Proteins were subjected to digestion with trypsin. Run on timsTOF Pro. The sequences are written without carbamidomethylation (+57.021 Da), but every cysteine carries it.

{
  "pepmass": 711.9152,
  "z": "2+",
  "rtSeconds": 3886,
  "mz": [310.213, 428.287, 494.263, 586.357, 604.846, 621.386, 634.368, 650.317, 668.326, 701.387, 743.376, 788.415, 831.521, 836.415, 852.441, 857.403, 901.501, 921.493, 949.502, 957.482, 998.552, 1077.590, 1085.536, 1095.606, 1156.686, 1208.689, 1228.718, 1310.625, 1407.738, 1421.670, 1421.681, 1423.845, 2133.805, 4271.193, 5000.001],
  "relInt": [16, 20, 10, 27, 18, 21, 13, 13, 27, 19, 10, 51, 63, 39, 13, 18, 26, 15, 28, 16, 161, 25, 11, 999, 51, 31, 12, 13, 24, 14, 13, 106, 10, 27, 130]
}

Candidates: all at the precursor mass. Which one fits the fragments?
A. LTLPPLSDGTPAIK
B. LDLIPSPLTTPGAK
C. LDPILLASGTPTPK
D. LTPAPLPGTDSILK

A

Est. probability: 0.99
Assigned peaks: 310.213 is b3-H2O, 428.287 is y4, 586.357 is y6, 604.846 is y12++, 701.387 is y7, 788.415 is y8, 901.501 is y9, 998.552 is y10, 1077.590 is y11-H2O, 1095.606 is y11, 1208.689 is y12